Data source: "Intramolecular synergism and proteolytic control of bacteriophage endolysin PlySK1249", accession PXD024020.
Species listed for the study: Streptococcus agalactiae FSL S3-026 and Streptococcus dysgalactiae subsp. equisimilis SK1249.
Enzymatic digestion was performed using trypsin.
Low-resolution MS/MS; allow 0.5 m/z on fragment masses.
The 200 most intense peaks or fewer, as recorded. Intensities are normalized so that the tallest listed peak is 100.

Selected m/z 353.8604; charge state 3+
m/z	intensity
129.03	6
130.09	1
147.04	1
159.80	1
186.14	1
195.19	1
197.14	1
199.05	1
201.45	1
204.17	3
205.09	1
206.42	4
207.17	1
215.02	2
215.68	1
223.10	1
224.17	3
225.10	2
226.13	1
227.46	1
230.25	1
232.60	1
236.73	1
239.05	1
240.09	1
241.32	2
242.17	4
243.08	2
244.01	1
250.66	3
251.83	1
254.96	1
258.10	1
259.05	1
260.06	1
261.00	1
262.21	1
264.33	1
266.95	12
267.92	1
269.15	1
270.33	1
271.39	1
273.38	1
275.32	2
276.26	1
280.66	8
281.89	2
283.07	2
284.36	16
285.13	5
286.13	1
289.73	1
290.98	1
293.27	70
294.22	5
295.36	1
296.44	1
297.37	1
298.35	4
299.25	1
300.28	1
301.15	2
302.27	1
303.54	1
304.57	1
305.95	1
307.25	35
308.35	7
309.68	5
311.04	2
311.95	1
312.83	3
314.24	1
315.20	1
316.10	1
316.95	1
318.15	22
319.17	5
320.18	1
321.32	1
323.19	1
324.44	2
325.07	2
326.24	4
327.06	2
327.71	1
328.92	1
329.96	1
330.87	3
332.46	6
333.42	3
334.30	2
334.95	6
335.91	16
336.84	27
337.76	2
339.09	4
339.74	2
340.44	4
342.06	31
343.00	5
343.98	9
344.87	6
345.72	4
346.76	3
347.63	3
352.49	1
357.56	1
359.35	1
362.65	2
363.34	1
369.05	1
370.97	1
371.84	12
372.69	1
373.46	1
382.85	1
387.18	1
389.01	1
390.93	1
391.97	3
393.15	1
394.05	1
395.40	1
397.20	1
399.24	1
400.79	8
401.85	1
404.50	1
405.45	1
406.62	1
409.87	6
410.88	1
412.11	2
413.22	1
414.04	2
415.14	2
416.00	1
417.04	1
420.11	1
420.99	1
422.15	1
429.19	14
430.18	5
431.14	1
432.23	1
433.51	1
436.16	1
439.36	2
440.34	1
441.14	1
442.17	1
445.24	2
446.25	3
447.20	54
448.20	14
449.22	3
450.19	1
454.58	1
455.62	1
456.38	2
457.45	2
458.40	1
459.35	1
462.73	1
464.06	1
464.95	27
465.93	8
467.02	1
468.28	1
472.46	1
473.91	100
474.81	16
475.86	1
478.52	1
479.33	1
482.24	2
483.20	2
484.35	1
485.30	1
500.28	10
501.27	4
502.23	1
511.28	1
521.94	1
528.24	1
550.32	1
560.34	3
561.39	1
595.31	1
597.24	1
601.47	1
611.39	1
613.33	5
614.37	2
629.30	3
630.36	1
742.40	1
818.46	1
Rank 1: IKEEIENGK, 0.99
Calculated mass: 1058.5608 Da
Intensity explained: 43%
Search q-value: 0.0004
Observed mass: 1058.559 Da
Order taken from the database: G8-K9
Marked peaks: y2 = 204.17, b2 = 242.17, b4 2+ = 250.66, y5 2+ = 280.66, b5 2+ = 307.25, y3 = 318.15, b6 2+ = 371.84, y7-H2O 2+ = 400.79, y7 2+ = 409.87, b7 2+ or y4-H2O = 429.19, y4 = 447.20, y4 13C = 448.20, y8-H2O 2+ = 464.95, y8 2+ = 473.91, b4 = 500.28, b4 13C = 501.27, y5 = 560.34, y5 13C = 561.39, b5 = 613.33, b5 13C = 614.37